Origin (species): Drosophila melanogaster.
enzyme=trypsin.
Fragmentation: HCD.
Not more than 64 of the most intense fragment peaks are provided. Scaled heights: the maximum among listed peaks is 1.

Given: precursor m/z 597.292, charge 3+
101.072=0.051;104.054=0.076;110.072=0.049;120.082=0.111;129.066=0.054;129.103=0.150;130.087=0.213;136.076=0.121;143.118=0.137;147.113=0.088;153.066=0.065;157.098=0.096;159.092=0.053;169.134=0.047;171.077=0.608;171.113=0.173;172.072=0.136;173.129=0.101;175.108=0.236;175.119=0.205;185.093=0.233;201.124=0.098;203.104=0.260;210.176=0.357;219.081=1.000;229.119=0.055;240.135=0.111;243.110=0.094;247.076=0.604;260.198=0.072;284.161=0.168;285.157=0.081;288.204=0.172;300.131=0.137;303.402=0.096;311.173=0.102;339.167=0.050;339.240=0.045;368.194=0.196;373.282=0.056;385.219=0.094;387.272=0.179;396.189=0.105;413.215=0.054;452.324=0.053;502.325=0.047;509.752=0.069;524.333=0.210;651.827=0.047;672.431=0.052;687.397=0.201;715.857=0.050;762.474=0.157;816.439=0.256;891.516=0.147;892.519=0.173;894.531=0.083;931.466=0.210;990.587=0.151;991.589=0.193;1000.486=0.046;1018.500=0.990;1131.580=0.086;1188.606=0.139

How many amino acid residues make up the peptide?
A total of 16 residues.

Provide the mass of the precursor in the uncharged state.
1788.854 Da, which is the difference m/z − 1.00728 multiplied by 3.

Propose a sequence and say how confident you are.
DMLGANGISDEYHVIR
Conf.: 99%

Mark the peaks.
internal GA-CO 101.072
M immonium 104.054
H immonium 110.072
internal GA 129.066
Y immonium 136.076
internal LG-CO 143.118
internal LG 171.113
internal NG 172.072
internal IS-CO 173.129
y1 175.119
internal IS 201.124
a2 219.081
internal GAN 243.110
b2 247.076
internal NGI 285.157
y2 288.204
internal GANG 300.131
y3 387.272
y8++ 509.752
y4 524.333
y11++ 651.827
y5 687.397
y13++ 715.857
y6 816.439
y7 931.466
y8-H2O 1000.486
y8 1018.500
y9 1131.580
y10 1188.606

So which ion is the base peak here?
m/z 219.081 is a2: the first 2 residues (DM), charge 1+, minus CO.